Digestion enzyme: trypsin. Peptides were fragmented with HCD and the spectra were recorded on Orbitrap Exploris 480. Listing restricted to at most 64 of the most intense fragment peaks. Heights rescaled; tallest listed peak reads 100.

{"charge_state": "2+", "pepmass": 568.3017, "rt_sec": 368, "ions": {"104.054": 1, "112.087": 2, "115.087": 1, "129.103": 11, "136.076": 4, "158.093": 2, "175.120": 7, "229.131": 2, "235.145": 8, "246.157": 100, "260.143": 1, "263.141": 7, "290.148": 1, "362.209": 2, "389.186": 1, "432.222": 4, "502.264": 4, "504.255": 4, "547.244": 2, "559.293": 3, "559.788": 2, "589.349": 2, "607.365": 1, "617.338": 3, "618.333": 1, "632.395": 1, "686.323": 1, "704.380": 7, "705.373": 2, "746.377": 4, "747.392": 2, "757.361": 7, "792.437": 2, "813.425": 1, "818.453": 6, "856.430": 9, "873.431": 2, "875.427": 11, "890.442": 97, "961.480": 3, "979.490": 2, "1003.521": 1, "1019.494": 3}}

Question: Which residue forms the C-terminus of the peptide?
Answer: R (arginine).

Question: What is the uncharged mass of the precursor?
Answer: Multiplying (m/z − 1.00728) by 2 gives a neutral mass of 1134.589 Da.

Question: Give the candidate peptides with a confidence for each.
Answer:
1) VYVARDADAR (confident, 99%)

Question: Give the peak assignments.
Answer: immonium R-NH3 = 112.087; immonium Y = 136.076; y1-NH3 = 158.093; y1 = 175.120; y2-NH3 = 229.131; a2 = 235.145; y2 = 246.157; b2 = 263.141; b3 = 362.209; y4 = 432.222; prec-H2O^2 = 559.293; prec-NH3^2 = 559.788; b5 = 589.349; y6-NH3 = 686.323; b6 = 704.380; y7-NH3 = 757.361; y8-NH3 = 856.430; b8 = 890.442; b9 = 961.480; y9-NH3 = 1019.494
Further peaks fit a co-eluting peptide: MKEELGNGTR (2+, m/z 567.78): b2 = 260.143; b3 = 389.186; y5 = 504.255; y6 = 617.338; y8 = 875.427; y9 = 1003.521